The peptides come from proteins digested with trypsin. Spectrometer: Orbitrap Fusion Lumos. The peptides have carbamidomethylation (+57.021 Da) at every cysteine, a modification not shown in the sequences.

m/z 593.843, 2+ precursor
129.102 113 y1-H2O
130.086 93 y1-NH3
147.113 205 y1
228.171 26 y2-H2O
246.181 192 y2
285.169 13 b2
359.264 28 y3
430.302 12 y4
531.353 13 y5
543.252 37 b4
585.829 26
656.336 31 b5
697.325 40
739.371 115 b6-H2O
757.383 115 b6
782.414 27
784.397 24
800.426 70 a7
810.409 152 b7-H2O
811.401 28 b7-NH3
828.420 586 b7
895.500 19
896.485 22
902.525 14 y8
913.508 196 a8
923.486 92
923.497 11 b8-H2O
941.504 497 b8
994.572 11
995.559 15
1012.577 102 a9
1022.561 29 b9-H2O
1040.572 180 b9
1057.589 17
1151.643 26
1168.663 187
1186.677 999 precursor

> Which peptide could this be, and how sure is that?
QREEITAIVK
Reliability: very strong
Other contenders: -

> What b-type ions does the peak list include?
b2, b4, b5, b6, b7, b8 and b9.

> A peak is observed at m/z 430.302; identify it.
m/z: 430.302 | Ion: y4 | Description: the last 4 residues (AIVK), charge 1+

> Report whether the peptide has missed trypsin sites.
Cleavage did not occur after R2; the total is 1.